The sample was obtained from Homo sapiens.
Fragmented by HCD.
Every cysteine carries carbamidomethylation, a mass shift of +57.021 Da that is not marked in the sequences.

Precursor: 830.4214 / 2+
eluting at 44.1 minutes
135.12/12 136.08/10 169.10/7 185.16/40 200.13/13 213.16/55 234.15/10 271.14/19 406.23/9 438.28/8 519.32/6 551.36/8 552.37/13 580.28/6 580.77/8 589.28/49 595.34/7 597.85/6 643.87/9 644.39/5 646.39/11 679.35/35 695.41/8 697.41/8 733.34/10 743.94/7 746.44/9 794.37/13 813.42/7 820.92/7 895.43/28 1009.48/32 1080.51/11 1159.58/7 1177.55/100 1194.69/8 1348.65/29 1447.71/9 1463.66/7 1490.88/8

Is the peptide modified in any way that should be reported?
Yes, list deamidation on N10.

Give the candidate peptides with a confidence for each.
IVVGNPANTN[+0.9840]CLTASK (secure)

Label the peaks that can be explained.
234.15 y2, 406.23 y4, 519.32 y5, 679.35 y6, 794.37 y7, 895.43 y8, 1009.48 y9, 1080.51 y10, 1177.55 y11, 589.28 y11 2+, 1348.65 y13, 1447.71 y14, 213.16 b2, 580.28 y11-H2O 2+, 580.77 y11-NH3 2+, 185.16 a2, 169.10 internal PA, 271.14 internal VGN

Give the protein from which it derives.
Malate dehydrogenase, cytoplasmic (MDH1, P40925), residues 127 to 142.

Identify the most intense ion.
m/z 1177.55 corresponds to y11, i.e. the last 11 residues (PANTNCLTASK), charge 1+.

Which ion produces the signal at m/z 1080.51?
Ion y10 is the peak at m/z 1080.51: the last 10 residues (ANTNCLTASK), charge 1+.

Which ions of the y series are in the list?
y2, y4, y5, y6, y7, y8, y9, y10, y11, y13 and y14.